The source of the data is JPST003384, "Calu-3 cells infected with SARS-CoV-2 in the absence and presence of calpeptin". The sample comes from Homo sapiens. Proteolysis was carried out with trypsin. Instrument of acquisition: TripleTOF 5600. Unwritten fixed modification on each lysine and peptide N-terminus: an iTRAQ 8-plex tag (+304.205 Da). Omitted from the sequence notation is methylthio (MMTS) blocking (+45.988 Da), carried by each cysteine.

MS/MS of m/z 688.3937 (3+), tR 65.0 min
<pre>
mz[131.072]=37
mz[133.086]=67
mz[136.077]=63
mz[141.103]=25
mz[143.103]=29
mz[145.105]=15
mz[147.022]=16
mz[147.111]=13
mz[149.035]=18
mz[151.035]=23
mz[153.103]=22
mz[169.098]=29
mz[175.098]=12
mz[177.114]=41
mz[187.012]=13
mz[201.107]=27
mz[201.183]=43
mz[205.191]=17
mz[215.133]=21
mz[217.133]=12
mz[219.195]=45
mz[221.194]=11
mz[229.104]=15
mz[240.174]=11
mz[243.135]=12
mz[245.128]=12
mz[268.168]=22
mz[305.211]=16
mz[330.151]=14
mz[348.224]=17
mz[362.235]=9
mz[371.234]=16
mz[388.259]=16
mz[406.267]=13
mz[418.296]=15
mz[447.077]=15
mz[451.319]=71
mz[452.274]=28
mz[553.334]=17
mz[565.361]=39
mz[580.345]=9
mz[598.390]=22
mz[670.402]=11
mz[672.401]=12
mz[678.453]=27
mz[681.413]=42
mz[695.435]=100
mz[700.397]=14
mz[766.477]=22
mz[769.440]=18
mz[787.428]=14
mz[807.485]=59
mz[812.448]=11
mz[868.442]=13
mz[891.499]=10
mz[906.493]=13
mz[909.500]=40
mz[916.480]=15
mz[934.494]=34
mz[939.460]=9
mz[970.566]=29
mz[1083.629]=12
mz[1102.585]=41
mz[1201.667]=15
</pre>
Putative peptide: FLLEYIAPMTEK (confidence 0.99)
Modified residues: only the fixed ones
Molecular formula: C83[13C]14H155N19[15N]2O25S
Calculated monoisotopic mass: 2062.1634 Da
Cleavages seen: 10 of 11
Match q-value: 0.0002
Taxon: Homo sapiens
Order not shown by the fragments: T10-E11
Peaks accounted for: Y immonium 136.077, whole tag 305.211, y1+ 451.319, b1+ 452.274, b2+ 565.361, b3+ 678.453, y3+ 681.413, b4+ 807.485, y4+ 812.448, y5-H2O+ 891.499, y5+ 909.500, b5+ 970.566, b6+ 1083.629